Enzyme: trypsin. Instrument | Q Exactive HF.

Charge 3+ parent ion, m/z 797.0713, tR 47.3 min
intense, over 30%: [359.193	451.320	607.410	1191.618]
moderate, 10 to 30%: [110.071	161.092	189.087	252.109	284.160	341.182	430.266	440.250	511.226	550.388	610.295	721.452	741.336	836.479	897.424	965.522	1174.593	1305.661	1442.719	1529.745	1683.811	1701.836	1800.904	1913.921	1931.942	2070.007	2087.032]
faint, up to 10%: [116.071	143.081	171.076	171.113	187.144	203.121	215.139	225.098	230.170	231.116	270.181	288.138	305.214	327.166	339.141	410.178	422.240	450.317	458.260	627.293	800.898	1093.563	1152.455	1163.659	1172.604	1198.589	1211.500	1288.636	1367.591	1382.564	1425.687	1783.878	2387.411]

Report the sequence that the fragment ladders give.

The precursor ion (m/z 797.0713, charge 3+) has a neutral mass of 2388.192 Da.

y ladder as read from the C-terminus, with water plus a proton (19.018) as the base:
y1 451.320: +432.302 = K(+304.21)
y2 550.388: +99.068 = V
y3 607.410: +57.022 = G
y4 721.452: +114.042 = N
y5 836.479: +115.027 = D
y6 965.522: +129.043 = E
y8 1191.618: +226.096 = a gap consistent with E + P
y9 1305.661: +114.043 = N
y10 1442.719: +137.058 = H
y11 1529.745: +87.026 = S
y13 1701.836: +172.091 = a gap consistent with A + T
y14 1800.904: +99.068 = V
y15 1931.942: +131.038 = M
What is left from the last y ion to MH+: 457.26 = an unassigned stretch

Take a proton (1.007) as the start and read the b series from the N-terminus:
b2 189.087: +188.080 = a gap consistent with G + M, or S + T
b4 359.193: +170.106 = a gap consistent with A + V, or G + L/I
b5 458.260: +99.067 = V
b? 1198.589: +740.329 = an unassigned stretch

The steps fix [188.080][170.106]VMV[172.091]SHN[226.096]EDNGVK[TMTpro], where a mass stands for residues that they leave open.

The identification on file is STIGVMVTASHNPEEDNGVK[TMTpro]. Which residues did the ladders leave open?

ST weighs 188.080, for the gap of 188.080.
IG weighs 170.106, for the gap of 170.106.
TA weighs 172.085, for the gap of 172.091.
PE weighs 226.095, for the gap of 226.096.
The peptide's calculated mass is 2388.192 Da.

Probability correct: 99%
Fragment assignments:
* 110.071 = H immonium
* 161.092 = a2
* 171.076 = b2-H2O
* 171.113 = int(IG)
* 187.144 = int(TI-CO)
* 189.087 = b2
* 203.121 = int(VM-CO)
* 215.139 = int(TI)
* 225.098 = int(SH)
* 231.116 = int(VM)
* 252.109 = int(HN)
* 270.181 = int(IGV)
* 284.160 = b3-H2O
* 288.138 = int(GVM)
* 305.214 = whole tag
* 339.141 = int(SHN)
* 341.182 = b4-H2O
* 359.193 = b4
* 410.178 = int(ASHN)
* 430.266 = a5
* 440.250 = b5-H2O
* 451.320 = y1
* 458.260 = b5
* 550.388 = y2
* 607.410 = y3
* 721.452 = y4
* 800.898 = y12^2+
* 836.479 = y5
* 965.522 = y6
* 1174.593 = y8-NH3
* 1191.618 = y8
* 1198.589 = b12
* 1288.636 = y9-NH3
* 1305.661 = y9
* 1425.687 = y10-NH3
* 1442.719 = y10
* 1529.745 = y11
* 1683.811 = y13-H2O
* 1701.836 = y13
* 1783.878 = y14-NH3
* 1800.904 = y14
* 1913.921 = y15-H2O
* 1931.942 = y15
* 2070.007 = y17-H2O